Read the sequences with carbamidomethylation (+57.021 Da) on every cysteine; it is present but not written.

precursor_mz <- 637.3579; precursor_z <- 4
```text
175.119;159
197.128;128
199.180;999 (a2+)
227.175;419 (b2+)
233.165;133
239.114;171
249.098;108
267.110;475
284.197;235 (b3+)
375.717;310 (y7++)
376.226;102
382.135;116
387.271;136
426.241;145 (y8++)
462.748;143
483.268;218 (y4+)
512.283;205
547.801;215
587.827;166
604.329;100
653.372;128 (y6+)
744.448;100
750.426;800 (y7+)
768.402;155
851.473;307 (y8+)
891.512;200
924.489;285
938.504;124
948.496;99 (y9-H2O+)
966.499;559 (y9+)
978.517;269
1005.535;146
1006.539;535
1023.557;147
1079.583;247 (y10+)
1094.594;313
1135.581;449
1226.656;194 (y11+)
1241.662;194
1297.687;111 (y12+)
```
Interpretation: ILGVVTRPEGQVAFIDTPGIHQAK
Conf.: 90%
Close rivals: -
PTMs: none | Chemical formula: C115H188N32O33 | Monoisotopic mass: 2545.4017 Da | Mass error: +0.3 ppm | Cleavages seen: 10 of 23 | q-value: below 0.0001 | Protein's organism: Myxococcus xanthus

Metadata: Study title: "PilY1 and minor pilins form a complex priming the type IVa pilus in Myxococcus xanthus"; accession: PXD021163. Taxon: Myxococcus xanthus DK 1622. Conditions of this sample: strain: DK1622 derivative. The digestion used trypsin. Instrument used: Q Exactive.